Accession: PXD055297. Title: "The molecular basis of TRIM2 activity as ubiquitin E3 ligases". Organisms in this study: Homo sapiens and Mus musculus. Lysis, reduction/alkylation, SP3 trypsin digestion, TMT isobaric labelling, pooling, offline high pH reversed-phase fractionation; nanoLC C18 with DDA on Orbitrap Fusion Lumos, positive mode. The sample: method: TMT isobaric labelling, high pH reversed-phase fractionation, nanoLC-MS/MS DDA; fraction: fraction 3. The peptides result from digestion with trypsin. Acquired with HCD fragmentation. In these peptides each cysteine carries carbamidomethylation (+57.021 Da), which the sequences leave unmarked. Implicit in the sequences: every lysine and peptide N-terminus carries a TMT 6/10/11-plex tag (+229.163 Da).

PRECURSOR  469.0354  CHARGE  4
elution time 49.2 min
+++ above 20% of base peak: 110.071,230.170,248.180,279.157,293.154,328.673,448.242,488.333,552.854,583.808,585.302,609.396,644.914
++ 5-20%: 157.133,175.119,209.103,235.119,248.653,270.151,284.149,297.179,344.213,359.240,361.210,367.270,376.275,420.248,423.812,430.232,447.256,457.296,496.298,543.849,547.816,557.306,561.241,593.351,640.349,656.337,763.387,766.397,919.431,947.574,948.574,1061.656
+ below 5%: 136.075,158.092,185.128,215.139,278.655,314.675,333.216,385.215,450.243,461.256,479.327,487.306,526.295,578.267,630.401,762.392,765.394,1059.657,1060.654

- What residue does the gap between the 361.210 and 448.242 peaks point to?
  The two peaks differ by 87.032; this matches serine (S), residue mass 87.032.

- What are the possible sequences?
  MSHALEEIKK, probability 99%

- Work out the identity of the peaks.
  [(110.071, "imm(H)"), (157.133, "internal-AL-CO"), (185.128, "internal-AL"), (209.103, "internal-HA"), (230.170, "intact tag"), (284.149, "b3-H2O(2+)"), (293.154, "b3(2+)"), (328.673, "b4(2+)"), (333.216, "a1"), (361.210, "b1"), (367.270, "y2(2+)"), (376.275, "y1"), (385.215, "b5(2+)"), (420.248, "a2"), (423.812, "y3(2+)"), (430.232, "b2-H2O"), (448.242, "b2"), (479.327, "y4-H2O(2+)"), (488.333, "y4(2+)"), (543.849, "y5-H2O(2+)"), (552.854, "y5(2+)"), (557.306, "a3"), (585.302, "b3"), (609.396, "y6(2+)"), (644.914, "y7(2+)"), (656.337, "b4")]

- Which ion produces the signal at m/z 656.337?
  The ion observed at m/z 656.337 is b4. It represents the first 4 residues (MSHA), charge 1+.